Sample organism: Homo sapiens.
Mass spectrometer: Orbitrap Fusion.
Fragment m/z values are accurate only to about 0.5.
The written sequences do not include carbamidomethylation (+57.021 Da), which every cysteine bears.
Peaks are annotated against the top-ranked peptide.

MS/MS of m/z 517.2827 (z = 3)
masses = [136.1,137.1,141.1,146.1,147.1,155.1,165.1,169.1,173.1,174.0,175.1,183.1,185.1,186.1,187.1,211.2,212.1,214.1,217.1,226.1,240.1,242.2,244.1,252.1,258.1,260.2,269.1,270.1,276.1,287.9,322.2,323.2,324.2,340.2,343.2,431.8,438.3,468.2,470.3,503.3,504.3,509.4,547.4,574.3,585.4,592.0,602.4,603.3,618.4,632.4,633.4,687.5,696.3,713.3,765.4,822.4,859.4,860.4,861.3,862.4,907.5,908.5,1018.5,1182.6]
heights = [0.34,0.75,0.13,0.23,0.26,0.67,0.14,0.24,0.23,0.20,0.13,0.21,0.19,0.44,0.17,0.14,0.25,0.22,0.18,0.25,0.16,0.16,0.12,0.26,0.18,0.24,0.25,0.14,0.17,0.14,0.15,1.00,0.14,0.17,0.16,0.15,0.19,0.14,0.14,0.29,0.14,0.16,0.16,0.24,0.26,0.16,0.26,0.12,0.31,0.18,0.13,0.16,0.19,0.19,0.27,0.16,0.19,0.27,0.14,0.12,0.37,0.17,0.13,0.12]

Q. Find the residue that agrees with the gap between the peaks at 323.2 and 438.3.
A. The gap amounts to 115.1; the matching residue is aspartate (D) at residue mass 115.0.

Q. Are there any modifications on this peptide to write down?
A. Yes. To be listed: a heavy SILAC label on K10 and a heavy SILAC label on K14.

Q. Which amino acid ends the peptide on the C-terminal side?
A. Lysine, symbol K.

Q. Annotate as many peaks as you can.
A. 323.2 (y3) | 137.1 (y1-H2O) | 155.1 (y1 or b2) | 907.5 (y8) | 136.1 (Y immonium) | 252.1 (b3-NH3) | 269.1 (b3) | 226.1 (y2) | 574.3 (y5) | 438.3 (y4) | 908.5 (y8 iso1) | 592.0 (y10++) | 687.5 (y6) | 1018.5 (y9-NH3) | 1182.6 (y10)

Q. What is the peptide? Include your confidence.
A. GPNVFQGYLK(+8.01)DPAK(+8.01)
Confidence in the match: 0.99

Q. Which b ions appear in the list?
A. b3.

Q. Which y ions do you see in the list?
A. y2, y3, y4, y5, y6, y8 and y10.

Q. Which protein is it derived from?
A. Long-chain-fatty-acid--CoA ligase 1 (ACSL1, P33121), residues 512 to 525.

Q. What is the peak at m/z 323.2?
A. m/z 323.2, ion y3, the last 3 residues (PAK), charge 1+.